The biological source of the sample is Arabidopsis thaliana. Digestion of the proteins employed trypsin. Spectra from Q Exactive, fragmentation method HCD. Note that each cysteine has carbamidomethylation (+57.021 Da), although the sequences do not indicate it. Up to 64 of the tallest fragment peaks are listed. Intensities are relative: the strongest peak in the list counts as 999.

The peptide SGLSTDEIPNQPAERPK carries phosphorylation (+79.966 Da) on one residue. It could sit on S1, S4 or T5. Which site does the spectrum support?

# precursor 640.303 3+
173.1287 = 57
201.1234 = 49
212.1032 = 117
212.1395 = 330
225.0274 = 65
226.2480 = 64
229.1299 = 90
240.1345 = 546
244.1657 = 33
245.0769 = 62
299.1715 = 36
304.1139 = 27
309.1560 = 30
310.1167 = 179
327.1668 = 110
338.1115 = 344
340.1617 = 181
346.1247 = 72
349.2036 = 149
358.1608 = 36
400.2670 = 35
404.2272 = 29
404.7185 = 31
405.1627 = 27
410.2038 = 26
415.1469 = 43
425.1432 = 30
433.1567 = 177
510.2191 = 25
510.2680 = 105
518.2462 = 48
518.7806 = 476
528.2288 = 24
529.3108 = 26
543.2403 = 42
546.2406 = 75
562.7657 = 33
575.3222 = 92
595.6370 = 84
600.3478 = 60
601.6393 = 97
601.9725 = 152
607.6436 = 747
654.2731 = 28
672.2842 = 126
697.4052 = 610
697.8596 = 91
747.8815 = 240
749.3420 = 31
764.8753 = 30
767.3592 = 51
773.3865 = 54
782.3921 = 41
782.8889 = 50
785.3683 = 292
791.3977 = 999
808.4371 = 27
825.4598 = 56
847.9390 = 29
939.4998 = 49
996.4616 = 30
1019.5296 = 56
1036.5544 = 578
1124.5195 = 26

With the modification at S1, the peptide reads S[+79.9663]GLSTDEIPNQPAERPK. A modification at S1 accounts for b_2 at 225.0274, b_3 at 338.1115 and y_14^2+ at 791.3977, whereas one at S4 does not. Fits S1, not T5: b_3 at 338.1115, y_13^2+ at 747.8815 and y_14^2+ at 791.3977.

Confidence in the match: 99%
Labelled peaks: 244.1657 = y_2; 400.2670 = y_3; 529.3108 = y_4; 600.3478 = y_5; 697.4052 = y_6; 349.2036 = y_6^2+; 825.4598 = y_7; 939.4998 = y_8; 1036.5544 = y_9; 518.7806 = y_9^2+; 575.3222 = y_10^2+; 747.8815 = y_13^2+; 791.3977 = y_14^2+; 847.9390 = y_15^2+; 225.0274 = b_2; 338.1115 = b_3; 425.1432 = b_4; 808.4371 = y_7-NH3; 404.2272 = y_7-H2O^2+; 404.7185 = y_7-NH3^2+; 1019.5296 = y_9-NH3; 510.2680 = y_9-NH3^2+; 782.3921 = y_14-H2O^2+; 782.8889 = y_14-NH3^2+; 240.1345 = b_3-H3PO4; 327.1668 = b_4-H3PO4; 543.2403 = b_6-H3PO4; 672.2842 = b_7-H3PO4; 785.3683 = b_8-H3PO4; 996.4616 = b_10-H3PO4; 1124.5195 = b_11-H3PO4; 310.1167 = a_3; 607.6436 = precursor-H3PO4^3+; 173.1287 = internal LS-CO; 201.1234 = internal LS; 212.1032 = internal PN; 245.0769 = internal DE; 304.1139 = internal STD; 340.1617 = internal PNQ; 346.1247 = internal TDE; 358.1608 = internal DEI; 433.1567 = internal STDE